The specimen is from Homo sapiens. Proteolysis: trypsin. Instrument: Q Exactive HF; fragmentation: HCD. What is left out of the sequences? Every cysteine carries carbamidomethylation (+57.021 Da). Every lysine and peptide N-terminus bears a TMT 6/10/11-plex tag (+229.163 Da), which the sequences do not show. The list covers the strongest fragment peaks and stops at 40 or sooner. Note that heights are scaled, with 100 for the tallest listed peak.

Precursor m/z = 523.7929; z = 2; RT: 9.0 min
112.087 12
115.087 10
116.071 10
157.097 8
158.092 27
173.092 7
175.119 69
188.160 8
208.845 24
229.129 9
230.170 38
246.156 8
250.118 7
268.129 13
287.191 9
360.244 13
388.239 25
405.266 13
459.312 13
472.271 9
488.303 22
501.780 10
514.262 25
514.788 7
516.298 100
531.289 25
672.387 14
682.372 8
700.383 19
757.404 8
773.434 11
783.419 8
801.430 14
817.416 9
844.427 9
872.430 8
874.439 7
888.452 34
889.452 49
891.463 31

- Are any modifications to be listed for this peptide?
  Modifications to report: none.

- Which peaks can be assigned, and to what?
  175.119 y(1) +R, 246.156 y(2) +A, 531.289 y(5) +PST, 287.191 b(1) +G, 388.239 b(2) +T, 516.298 b(3) +Q, 700.383 b(5) +PS, 801.430 b(6) +T, 158.092 y(1)-NH3, 229.129 y(2)-NH3, 514.262 y(5)-NH3, 682.372 b(5)-H2O, 783.419 b(6)-H2O, 360.244 a(2), 488.303 a(3), 672.387 a(5), 773.434 a(6), 514.788 p-H2O++, 173.092 internal-TA, 112.087 immonium R-NH3, 230.170 cleaved tag

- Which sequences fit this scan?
  1. GTQPSTAR, 0.99

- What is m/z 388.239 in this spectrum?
  Ion b(2) is the peak at m/z 388.239: the first 2 residues (GT), charge 1+.

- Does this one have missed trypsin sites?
  None.